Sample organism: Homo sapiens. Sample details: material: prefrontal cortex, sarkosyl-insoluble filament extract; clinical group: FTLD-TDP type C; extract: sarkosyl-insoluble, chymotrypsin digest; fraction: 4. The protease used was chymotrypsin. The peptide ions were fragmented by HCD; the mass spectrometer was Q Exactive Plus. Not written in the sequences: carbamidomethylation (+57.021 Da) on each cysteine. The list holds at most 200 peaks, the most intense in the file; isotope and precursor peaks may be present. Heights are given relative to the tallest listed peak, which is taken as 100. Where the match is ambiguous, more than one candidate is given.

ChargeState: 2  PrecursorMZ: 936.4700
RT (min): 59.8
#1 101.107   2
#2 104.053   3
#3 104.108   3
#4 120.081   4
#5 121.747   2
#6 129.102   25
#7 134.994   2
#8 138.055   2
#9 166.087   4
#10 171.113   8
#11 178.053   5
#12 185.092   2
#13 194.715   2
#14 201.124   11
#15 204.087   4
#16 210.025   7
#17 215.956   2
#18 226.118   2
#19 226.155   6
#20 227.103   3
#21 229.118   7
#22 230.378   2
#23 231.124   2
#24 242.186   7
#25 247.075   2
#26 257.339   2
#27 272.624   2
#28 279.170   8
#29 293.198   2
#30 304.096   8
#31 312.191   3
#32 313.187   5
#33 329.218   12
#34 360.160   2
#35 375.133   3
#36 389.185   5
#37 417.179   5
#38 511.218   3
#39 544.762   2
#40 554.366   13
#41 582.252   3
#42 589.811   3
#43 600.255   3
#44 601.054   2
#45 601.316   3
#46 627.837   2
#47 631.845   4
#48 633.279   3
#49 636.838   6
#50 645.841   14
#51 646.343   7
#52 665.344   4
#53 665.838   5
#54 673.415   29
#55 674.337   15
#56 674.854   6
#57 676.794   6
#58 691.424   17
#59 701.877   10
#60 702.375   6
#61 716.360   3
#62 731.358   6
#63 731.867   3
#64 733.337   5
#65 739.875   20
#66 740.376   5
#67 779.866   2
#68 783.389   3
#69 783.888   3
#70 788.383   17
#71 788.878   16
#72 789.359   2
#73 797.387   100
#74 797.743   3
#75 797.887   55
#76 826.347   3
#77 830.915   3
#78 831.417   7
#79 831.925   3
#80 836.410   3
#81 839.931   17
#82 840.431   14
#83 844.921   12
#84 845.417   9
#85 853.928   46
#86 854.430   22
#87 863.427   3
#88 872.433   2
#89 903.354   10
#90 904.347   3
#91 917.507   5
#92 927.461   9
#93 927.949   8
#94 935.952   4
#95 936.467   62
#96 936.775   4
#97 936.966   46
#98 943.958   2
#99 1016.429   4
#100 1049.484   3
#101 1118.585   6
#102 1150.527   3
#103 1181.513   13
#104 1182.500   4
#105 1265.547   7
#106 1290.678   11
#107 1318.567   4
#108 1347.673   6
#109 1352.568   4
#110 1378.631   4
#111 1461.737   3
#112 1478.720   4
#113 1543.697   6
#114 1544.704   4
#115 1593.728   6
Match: KLSPKHPESNTAGMDIF, 99%
Mods: none; Chemical formula: C82H130N22O26S; Precursor error: +0.4 ppm; Cleavages seen: 11 of 16; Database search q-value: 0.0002; Organism: Homo sapiens; Observed mass: 1870.925 Da
Assigned peaks:
- 166.087: y1
- 279.170: y2
- 582.252: y5
- 1181.513: y11
- 1318.567: y12
- 1543.697: y14
- 872.433: y16^2
- 242.186: b2
- 329.218: b3
- 554.366: b5
- 691.424: b6
- 917.507: b8
- 1118.585: b10
- 1290.678: b12
- 645.841: b12^2
- 1478.720: b14
- 739.875: b14^2
- 797.387: b15^2
- 853.928: b16^2
- 863.427: y16-H2O^2
- 312.191: b3-NH3
- 673.415: b6-H2O
- 601.316: b11-H2O^2
- 636.838: b12-H2O^2
- 665.344: b13-H2O^2
- 665.838: b13-NH3^2
- 731.358: b14-NH3^2
- 788.383: b15-H2O^2
- 844.921: b16-H2O^2
- 101.107: a1
- 927.461: precursor-H2O^2
- 927.949: precursor-NH3^2
- 936.467: precursor^2
- 185.092: SP internal
- 201.124: LS internal
- 226.155: PK internal
- 227.103: PE internal
- 229.118: DI internal
- 247.075: MD internal
- 304.096: GMD internal
- 313.187: SPK internal
- 360.160: MDI internal
- 375.133: AGMD internal
- 417.179: GMDI internal
- 104.053: M immonium
- 120.081: F immonium
- 646.343: b12^2 13C
- 740.376: b14^2 13C
- 788.878: b15-H2O^2 13C
- 797.887: b15^2 13C
- 845.417: b16-H2O^2 13C
- 854.430: b16^2 13C
- 936.966: precursor^2 13C
- 1544.704: y14 13C